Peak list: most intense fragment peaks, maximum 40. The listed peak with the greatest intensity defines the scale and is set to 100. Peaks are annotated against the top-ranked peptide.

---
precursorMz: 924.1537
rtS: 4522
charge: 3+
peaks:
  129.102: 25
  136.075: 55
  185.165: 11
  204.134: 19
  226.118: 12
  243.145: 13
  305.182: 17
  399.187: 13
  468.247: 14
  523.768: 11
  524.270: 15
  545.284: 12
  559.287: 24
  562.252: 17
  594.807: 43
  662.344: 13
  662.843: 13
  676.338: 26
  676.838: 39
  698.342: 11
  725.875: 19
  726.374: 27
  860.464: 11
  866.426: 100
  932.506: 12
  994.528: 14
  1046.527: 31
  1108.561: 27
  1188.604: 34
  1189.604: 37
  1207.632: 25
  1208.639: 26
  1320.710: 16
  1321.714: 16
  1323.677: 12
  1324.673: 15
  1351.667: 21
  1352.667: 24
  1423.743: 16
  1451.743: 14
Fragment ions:
129.102 y1-H2O
136.075 imm(Y)
204.134 y2
243.145 int(NK)
305.182 y3
399.187 int(PATE)
468.247 y4
523.768 b9^2
559.287 b10^2
562.252 int(PATEY)
594.807 b11^2
676.338 b12^2
676.838 b12^2 13C
698.342 y6
725.875 b13^2
726.374 b13^2 13C
860.464 b7
866.426 y8
994.528 y9
1046.527 b9
1108.561 y10
1188.604 b11
1189.604 b11 13C
1207.632 y11
1208.639 y11 13C
1320.710 y12
1321.714 y12 13C
1323.677 a12
1324.673 a12 13C
1351.667 b12
1352.667 b12 13C
Best candidate: SRKPEVYADAAYVIVNKPATEYTGK (very high, 99%)
Formula: C125H196N32O39
Intensity explained: 87%
Backbone bonds with an ion: 14 of 24
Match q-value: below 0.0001

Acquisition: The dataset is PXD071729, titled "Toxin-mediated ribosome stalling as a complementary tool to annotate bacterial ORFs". The sample was sourced from Mycobacterium tuberculosis H37Rv. Enzyme used for proteolysis: trypsin. For these measurements the instrument was Orbitrap Eclipse.